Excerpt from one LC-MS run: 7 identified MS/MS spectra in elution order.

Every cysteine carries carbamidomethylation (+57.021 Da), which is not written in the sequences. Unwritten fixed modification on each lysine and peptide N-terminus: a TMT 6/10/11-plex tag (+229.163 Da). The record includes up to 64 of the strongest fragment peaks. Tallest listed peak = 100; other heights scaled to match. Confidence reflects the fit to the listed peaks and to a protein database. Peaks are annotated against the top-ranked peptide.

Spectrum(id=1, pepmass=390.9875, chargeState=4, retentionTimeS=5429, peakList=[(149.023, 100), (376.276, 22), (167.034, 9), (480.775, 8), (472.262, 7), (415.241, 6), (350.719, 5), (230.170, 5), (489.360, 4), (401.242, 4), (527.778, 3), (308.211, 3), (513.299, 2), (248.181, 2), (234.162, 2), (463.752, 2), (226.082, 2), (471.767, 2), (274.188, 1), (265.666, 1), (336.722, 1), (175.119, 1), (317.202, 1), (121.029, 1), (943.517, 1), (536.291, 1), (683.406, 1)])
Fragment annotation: 230.170 -> tag ion, 265.666 -> b3 2+, 350.719 -> b5 2+, 376.276 -> y1, 415.241 -> b6 2+, 463.752 -> b7-NH3 2+, 472.262 -> b7 2+, 489.360 -> y2, 513.299 -> b3-NH3, 527.778 -> b8-NH3 2+, 536.291 -> b8 2+, 683.406 -> b5-NH3, 943.517 -> b7
What it could be:
- RGSIGENQIK at M+1 [99%]

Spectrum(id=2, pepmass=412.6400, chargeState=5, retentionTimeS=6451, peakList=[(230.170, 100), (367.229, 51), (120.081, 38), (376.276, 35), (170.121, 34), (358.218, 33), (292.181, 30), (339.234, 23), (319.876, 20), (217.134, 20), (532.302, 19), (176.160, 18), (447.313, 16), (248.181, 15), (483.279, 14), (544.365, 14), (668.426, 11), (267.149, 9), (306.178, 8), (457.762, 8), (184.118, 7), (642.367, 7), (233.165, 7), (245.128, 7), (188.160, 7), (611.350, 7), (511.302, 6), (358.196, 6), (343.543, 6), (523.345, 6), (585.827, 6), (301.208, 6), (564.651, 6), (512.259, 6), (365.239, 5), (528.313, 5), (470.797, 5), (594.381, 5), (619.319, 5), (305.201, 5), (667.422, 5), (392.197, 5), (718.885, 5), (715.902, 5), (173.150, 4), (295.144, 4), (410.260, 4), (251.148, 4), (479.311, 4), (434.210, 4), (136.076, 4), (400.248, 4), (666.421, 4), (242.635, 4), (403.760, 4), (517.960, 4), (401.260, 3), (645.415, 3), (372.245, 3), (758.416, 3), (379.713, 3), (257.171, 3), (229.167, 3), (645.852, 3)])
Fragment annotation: 120.081 -> immonium F, 184.118 -> b1 2+, 217.134 -> int. PF-CO, 230.170 -> tag ion, 245.128 -> int. PF, 267.149 -> int. FF-CO, 295.144 -> int. FF, 306.178 -> b3 2+, 319.876 -> y6 3+, 339.234 -> a1, 358.218 -> y7 3+, 367.229 -> b1, 376.276 -> y1, 379.713 -> b4 2+, 392.197 -> int. PFF, 401.260 -> y5 2+, 447.313 -> y2, 470.797 -> y6-NH3 2+, 479.311 -> y6 2+, 483.279 -> y10 3+, 528.313 -> y7-NH3 2+, 532.302 -> y11 3+, 544.365 -> y3, 564.651 -> y12 3+, 585.827 -> y8-NH3 2+, 611.350 -> b3, 642.367 -> y9-NH3 2+, 645.415 -> y4, 715.902 -> y10-NH3 2+, 758.416 -> b4
What it could be:
- HPFFLDDRRTPAK at M+1 [99%]

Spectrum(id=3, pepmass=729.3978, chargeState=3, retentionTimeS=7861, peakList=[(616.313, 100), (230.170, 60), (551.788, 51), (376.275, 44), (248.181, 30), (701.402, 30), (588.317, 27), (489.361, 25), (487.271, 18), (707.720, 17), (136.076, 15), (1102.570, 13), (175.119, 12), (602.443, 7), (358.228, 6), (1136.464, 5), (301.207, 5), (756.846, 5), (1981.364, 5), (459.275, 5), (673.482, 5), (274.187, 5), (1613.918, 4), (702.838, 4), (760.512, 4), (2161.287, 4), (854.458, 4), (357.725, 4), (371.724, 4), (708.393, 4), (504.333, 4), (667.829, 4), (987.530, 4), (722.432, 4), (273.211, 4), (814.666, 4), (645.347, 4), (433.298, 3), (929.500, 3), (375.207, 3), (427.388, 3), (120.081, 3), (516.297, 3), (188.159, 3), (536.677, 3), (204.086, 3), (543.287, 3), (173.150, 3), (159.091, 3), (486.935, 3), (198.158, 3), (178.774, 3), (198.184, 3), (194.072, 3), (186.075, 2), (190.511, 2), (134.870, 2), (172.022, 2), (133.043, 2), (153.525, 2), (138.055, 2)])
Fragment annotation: 133.043 -> immonium C(cam), 136.076 -> immonium Y, 230.170 -> tag ion, 371.724 -> b4 2+, 376.275 -> y1, 489.361 -> y2, 551.788 -> b8 2+, 602.443 -> y3, 673.482 -> y4, 756.846 -> b11 2+, 760.512 -> y5, 1102.570 -> b8
What it could be:
- RNLEASSDYCSALLK at M+1 [99%]

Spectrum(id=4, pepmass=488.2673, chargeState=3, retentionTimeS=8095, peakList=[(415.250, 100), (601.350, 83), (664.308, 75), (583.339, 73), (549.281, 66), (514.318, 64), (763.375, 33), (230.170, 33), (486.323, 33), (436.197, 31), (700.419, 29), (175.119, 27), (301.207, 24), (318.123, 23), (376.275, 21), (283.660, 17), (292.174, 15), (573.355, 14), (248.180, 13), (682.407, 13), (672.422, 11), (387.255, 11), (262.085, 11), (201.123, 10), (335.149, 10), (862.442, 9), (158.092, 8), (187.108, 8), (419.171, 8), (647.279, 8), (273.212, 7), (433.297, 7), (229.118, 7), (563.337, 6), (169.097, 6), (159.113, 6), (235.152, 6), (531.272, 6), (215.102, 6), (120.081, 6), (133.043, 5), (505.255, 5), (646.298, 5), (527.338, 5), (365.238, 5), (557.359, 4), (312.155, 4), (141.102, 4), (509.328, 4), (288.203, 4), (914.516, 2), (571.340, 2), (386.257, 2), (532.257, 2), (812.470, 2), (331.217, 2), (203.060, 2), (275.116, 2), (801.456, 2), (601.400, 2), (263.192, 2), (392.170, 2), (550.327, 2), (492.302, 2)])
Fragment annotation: 133.043 -> immonium C(cam), 158.092 -> y1-NH3, 159.113 -> int. VS-CO, 169.097 -> int. VS-H2O, 175.119 -> y1, 187.108 -> int. VS, 201.123 -> int. DL-CO, 215.102 -> int. VD, 229.118 -> int. DL, 230.170 -> tag ion, 262.085 -> int. TC, 273.212 -> a1, 301.207 -> b1, 318.123 -> y2-NH3, 335.149 -> y2, 387.255 -> a2, 415.250 -> b2, 419.171 -> y3-NH3, 436.197 -> y3, 486.323 -> a3, 514.318 -> b3, 531.272 -> y4-H2O, 532.257 -> y4-NH3, 549.281 -> y4, 573.355 -> a4, 583.339 -> b4-H2O, 601.350 -> b4, 646.298 -> y5-H2O, 647.279 -> y5-NH3, 664.308 -> y5, 672.422 -> a5, 682.407 -> b5-H2O, 700.419 -> b5, 763.375 -> y6, 862.442 -> y7, 914.516 -> b7
What it could be:
- ANVSVVDLTCR [99%]

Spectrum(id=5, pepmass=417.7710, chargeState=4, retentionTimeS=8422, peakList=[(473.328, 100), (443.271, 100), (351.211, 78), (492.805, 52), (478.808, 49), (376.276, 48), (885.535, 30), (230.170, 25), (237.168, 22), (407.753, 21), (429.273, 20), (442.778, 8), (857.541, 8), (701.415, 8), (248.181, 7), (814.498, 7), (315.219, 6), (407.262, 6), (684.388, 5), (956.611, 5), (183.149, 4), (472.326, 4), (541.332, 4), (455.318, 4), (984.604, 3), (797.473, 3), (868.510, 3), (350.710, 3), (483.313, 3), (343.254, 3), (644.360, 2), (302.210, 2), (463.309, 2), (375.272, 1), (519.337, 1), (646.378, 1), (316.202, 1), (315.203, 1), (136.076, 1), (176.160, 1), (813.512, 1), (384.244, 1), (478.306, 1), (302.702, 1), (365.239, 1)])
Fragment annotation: 230.170 -> tag ion, 237.168 -> y2 2+, 343.254 -> b1, 351.211 -> b4 2+, 376.276 -> y1, 407.262 -> int. VPIP, 407.753 -> b5 2+, 443.271 -> b6 2+, 455.318 -> y2-H2O, 473.328 -> y2, 492.805 -> b7 2+, 541.332 -> b8 2+, 684.388 -> b4-NH3, 701.415 -> b4, 797.473 -> b5-NH3, 814.498 -> b5, 857.541 -> a6, 868.510 -> b6-NH3, 885.535 -> b6, 956.611 -> a7, 984.604 -> b7
What it could be:
- LRSDIAVPIPK at M+1 [99%]

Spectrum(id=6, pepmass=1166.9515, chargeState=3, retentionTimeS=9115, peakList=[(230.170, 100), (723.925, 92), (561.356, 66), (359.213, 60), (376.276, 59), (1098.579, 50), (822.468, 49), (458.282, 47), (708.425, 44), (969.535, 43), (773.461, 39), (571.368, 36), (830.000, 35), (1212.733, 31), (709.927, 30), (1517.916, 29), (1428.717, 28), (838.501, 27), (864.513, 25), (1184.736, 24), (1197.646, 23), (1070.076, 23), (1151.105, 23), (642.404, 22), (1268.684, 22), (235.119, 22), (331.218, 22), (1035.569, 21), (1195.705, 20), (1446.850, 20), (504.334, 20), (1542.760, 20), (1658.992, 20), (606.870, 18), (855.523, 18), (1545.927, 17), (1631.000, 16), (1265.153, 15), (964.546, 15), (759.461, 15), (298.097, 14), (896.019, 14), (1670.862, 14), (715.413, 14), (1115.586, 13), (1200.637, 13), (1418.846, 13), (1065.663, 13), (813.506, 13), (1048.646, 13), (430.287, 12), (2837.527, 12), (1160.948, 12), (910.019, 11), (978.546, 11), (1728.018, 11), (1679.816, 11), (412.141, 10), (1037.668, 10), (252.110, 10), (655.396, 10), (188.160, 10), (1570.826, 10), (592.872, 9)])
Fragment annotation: 230.170 -> tag ion, 235.119 -> int. PH, 252.110 -> int. HN, 298.097 -> int. CH, 331.218 -> a1, 359.213 -> b1, 376.276 -> y1, 412.141 -> int. CHN, 430.287 -> a2, 458.282 -> b2, 504.334 -> y2, 561.356 -> y3, 571.368 -> b3, 606.870 -> b9 2+, 642.404 -> b4, 655.396 -> b10 2+, 708.425 -> y4, 715.413 -> b11-NH3 2+, 723.925 -> b11 2+, 773.461 -> b12 2+, 822.468 -> y5, 830.000 -> b13 2+, 838.501 -> b6-NH3, 855.523 -> b6, 910.019 -> b14 2+, 969.535 -> y6, 978.546 -> b15 2+, 1035.569 -> b16 2+, 1037.668 -> a8, 1065.663 -> b8, 1098.579 -> y7, 1115.586 -> b17 2+, 1151.105 -> b18 2+, 1160.948 -> precursor-NH3 3+, 1184.736 -> a9, 1195.705 -> b9-NH3, 1197.646 -> y8, 1200.637 -> b19 2+, 1212.733 -> b9, 1265.153 -> b20 2+, 1268.684 -> y9, 1418.846 -> a11, 1428.717 -> y10, 1446.850 -> b11, 1542.760 -> y11, 1631.000 -> a13, 1658.992 -> b13, 1679.816 -> y12
What it could be:
- EVLAGRPLFPHVLCHNCAVEFNFGQK at M+1 [99%]

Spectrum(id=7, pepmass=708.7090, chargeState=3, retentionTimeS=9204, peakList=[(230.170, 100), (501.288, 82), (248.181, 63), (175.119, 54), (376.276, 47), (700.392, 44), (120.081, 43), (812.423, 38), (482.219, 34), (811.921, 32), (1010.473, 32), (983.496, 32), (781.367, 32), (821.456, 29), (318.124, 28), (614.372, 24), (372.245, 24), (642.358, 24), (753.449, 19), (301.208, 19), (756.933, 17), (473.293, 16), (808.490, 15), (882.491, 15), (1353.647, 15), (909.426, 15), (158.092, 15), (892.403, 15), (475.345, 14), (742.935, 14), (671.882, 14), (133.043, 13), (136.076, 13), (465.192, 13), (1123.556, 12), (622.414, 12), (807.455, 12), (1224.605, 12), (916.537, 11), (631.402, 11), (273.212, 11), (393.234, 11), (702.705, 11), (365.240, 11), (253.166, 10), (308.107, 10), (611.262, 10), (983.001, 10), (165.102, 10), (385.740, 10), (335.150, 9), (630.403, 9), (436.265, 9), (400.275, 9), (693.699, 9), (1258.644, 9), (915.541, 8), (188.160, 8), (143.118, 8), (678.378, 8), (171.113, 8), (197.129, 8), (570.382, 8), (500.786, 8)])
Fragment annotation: 120.081 -> immonium F, 133.043 -> immonium C(cam), 143.118 -> int. GL-CO, 158.092 -> y1-NH3, 171.113 -> int. GL, 175.119 -> y1, 230.170 -> tag ion, 273.212 -> a1, 301.208 -> b1, 308.107 -> int. FC, 318.124 -> y2-NH3, 335.150 -> y2, 372.245 -> b2, 385.740 -> b5 2+, 465.192 -> y3-NH3, 473.293 -> a3, 482.219 -> y3, 500.786 -> b7 2+, 501.288 -> b3, 611.262 -> y4, 614.372 -> b4, 671.882 -> b10 2+, 700.392 -> b11 2+, 702.705 -> precursor-NH3 3+, 753.449 -> b5-NH3, 756.933 -> b12 2+, 781.367 -> y6, 811.921 -> y13 2+, 812.423 -> y13 2+ isotope, 821.456 -> b13 2+, 882.491 -> b6-NH3, 892.403 -> y7-NH3, 909.426 -> y7, 1010.473 -> y8, 1123.556 -> y9, 1224.605 -> y10, 1353.647 -> y11
What it could be:
- AAEIRETLTQGLEFCR at M+1 [99%]

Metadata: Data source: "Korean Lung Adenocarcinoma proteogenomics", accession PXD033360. Organism: Homo sapiens. Conditions of this sample: material: lung tissue; clinical group: never-smoker lung adenocarcinoma without EGFR or ALK alteration; extract: tryptic peptides, high-pH reversed-phase fraction, global proteome; fraction: 19. The proteins were cleaved with trypsin. Fragmentation by HCD; spectra measured on Q Exactive.